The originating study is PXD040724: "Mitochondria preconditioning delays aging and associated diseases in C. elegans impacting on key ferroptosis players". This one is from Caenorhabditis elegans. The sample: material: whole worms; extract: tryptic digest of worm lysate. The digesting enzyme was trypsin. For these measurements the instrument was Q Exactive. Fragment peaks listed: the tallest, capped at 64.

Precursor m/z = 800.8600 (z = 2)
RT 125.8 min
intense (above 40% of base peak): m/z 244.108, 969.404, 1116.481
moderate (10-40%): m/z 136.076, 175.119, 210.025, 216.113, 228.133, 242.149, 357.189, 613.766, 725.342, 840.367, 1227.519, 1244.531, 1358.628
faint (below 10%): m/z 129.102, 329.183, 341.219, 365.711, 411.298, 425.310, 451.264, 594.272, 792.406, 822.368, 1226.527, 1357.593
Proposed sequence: GWLQFEDNC[Carbamidomethyl]YIR
Confidence: 0.99
Precursor mass error: -5.3 ppm | Bond coverage: 8 of 11 | From protein: C-type lectin domain-containing protein (clec-196, Q9XVT9) | Taxon: Caenorhabditis elegans | Observed mass: 1599.705 Da | Residues the ladder does not order: G1-W2, N8-C9, Y10-I11
Ions assigned: 244.11 = b2; 1116.48 = y8; 969.40 = y7; 175.12 = y1; 242.15 = internal LQ; 216.11 = a2; 840.37 = y6; 1244.53 = y9; 725.34 = y5; 613.77 = y9-H2O++; 357.19 = b3; 136.08 = Y immonium; 1227.52 = y9-NH3; 1226.53 = y9-H2O; 451.26 = y3; 594.27 = y4-NH3; 822.37 = y6-H2O